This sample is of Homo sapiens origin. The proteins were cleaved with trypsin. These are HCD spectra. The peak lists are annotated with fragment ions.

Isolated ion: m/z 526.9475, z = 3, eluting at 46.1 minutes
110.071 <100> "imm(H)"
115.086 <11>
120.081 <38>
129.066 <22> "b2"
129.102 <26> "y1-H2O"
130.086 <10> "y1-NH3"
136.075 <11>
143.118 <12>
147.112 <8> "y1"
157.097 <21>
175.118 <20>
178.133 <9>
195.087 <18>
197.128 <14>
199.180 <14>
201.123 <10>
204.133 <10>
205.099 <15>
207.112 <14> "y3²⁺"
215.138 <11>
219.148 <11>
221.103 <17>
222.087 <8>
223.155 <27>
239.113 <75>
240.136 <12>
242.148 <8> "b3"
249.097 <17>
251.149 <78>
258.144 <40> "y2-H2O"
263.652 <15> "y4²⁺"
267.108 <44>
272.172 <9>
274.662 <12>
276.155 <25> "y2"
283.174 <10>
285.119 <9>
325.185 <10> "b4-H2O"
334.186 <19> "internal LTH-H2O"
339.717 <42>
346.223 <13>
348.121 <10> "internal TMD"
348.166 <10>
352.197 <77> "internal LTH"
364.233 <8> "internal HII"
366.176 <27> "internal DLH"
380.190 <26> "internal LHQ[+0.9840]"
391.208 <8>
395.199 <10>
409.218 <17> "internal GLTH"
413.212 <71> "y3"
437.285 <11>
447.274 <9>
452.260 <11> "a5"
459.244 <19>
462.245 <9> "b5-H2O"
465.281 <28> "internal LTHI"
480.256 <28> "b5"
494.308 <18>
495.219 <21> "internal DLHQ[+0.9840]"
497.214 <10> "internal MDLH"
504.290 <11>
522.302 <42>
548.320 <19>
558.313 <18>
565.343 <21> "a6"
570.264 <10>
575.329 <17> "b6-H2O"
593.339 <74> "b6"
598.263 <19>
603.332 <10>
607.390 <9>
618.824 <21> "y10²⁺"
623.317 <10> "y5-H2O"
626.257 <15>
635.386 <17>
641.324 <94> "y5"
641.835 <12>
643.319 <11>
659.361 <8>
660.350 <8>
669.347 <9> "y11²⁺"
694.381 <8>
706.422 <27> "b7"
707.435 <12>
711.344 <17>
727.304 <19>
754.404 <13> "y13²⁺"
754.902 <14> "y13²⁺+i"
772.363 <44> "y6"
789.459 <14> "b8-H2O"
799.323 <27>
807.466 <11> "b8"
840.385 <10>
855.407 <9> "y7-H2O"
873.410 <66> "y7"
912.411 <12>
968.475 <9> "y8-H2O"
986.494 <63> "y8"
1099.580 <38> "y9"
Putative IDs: {"AGLTHIITMDLHQ[+0.9840]K": "50%", "AGLTHLITMDLHQ[+0.9840]K": "50%"}